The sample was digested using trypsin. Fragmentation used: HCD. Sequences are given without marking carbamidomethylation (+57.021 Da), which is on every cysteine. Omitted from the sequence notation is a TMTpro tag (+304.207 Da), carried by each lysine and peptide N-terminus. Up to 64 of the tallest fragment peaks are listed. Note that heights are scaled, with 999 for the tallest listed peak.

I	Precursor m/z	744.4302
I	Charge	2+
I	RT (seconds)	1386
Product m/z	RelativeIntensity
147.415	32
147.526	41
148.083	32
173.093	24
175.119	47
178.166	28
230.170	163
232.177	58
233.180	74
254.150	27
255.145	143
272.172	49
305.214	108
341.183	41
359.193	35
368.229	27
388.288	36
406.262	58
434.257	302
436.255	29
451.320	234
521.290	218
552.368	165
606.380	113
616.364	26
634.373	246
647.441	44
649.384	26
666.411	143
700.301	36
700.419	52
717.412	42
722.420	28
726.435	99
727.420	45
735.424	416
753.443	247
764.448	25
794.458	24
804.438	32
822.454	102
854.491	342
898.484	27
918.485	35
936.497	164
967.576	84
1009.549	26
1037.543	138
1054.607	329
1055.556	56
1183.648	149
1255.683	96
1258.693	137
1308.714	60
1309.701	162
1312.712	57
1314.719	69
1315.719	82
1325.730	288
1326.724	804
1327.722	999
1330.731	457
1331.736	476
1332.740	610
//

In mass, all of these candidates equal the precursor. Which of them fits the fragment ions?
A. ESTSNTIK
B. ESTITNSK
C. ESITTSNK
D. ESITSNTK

ESITSNTK, candidate D. Counting the matched b and y ions gives 6 for A, 8 for B, 10 for C and 14 for D.

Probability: 99%
Fragment annotation:
cleaved tag	305.214
a1	406.262
b1	434.257
y1	451.320
b2	521.290
y2	552.368
a3	606.380
b3-H2O	616.364
b3	634.373
y3-NH3	649.384
y3	666.411
b4-H2O	717.412
b4	735.424
y4	753.443
a5	794.458
b5-H2O	804.438
b5	822.454
y5	854.491
b6-H2O	918.485
b6	936.497
y6	967.576
a7	1009.549
b7	1037.543
y7	1054.607